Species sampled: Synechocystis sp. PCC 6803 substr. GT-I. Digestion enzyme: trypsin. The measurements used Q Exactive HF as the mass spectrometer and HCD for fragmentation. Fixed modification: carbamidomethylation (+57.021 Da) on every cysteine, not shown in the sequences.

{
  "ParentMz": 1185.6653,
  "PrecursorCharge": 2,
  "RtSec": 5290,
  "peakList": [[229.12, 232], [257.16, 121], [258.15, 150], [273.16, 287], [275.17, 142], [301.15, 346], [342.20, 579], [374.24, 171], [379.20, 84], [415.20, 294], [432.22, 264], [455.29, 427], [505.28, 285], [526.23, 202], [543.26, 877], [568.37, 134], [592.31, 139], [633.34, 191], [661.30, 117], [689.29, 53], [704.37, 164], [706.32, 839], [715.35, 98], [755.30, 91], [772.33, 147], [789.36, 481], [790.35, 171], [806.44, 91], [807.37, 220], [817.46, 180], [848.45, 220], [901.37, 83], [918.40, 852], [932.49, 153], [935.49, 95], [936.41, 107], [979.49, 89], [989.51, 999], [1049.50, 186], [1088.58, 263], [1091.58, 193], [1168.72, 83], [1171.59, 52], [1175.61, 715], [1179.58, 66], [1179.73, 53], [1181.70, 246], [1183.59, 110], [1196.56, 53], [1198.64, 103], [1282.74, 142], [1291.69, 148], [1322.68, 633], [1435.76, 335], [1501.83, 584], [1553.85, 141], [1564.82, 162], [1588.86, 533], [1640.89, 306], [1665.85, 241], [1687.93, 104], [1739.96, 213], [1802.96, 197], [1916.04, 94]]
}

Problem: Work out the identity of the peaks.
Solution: 229.12 b2 | 258.15 int(SLG) | 342.20 b3 | 379.20 y3 | 455.29 b4 | 568.37 b5 | 592.31 y6 | 806.44 y8 | 935.49 y9 | 1091.58 y11 | 1291.69 y13 | 1501.83 y15 | 1588.86 y16 | 1687.93 y17 | 1802.96 y18 | 1916.04 y19

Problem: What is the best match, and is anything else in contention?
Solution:
#1 DILLLDVSPLSLGVETLGGVMTK (99%)
Likely co-fragmented peptide: LVTYGVVSGDVTPIEEIGLVGVR/2 at m/z 1186.66, with 1181.70 y11 | 1282.74 y12 | 1553.85 y15 | 1640.89 y16 | 1739.96 y17